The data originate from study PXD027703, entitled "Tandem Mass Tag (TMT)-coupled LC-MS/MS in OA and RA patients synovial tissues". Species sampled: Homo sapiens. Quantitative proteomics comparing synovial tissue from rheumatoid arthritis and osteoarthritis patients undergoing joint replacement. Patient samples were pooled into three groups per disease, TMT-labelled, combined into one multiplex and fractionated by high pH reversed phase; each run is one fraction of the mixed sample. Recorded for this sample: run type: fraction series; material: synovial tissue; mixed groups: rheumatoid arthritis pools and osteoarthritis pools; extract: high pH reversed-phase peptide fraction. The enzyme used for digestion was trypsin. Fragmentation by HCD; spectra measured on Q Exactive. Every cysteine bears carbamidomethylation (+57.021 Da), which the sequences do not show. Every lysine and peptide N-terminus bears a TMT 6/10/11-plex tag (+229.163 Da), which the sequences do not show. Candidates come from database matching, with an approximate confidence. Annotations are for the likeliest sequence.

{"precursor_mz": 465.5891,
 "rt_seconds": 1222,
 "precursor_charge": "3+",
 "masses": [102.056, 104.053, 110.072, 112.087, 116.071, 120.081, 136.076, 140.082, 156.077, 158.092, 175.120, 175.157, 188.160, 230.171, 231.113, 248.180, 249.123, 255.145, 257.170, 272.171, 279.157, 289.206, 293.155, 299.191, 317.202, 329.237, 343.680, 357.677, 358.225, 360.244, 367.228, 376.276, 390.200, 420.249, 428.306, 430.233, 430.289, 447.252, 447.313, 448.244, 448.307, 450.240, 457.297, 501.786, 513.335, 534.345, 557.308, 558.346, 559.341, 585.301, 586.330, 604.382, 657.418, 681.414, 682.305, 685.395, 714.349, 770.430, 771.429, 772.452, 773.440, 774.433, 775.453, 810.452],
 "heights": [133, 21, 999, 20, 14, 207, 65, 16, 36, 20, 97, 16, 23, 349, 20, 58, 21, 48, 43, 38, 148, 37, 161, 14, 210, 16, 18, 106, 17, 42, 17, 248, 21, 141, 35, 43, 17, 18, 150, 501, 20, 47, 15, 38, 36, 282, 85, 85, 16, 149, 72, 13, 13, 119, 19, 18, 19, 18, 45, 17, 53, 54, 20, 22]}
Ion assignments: 102.056: E immonium, 104.053: M immonium, 110.072: H immonium, 120.081: F immonium, 230.171: cleaved tag, 289.206: a1, 293.155: b3^2+, 317.202: b1, 357.677: b4^2+, 376.276: y1, 420.249: a2, 430.233: b2-H2O, 430.289: y2-NH3, 447.313: y2, 448.244: b2, 534.345: y3, 557.308: a3, 585.301: b3, 681.414: y4, 714.349: b4, 810.452: y5
Likeliest peptide: SMHEFSAK (99%)
Precursor error: +1.8 ppm
Explained intensity: 73%
Backbone bonds with an ion: 7 of 7
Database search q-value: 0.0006
From protein: Phospholipid hydroperoxide glutathione peroxidase GPX4 (GPX4, P36969)
Observed mass: 1393.745 Da
Order taken from the database: none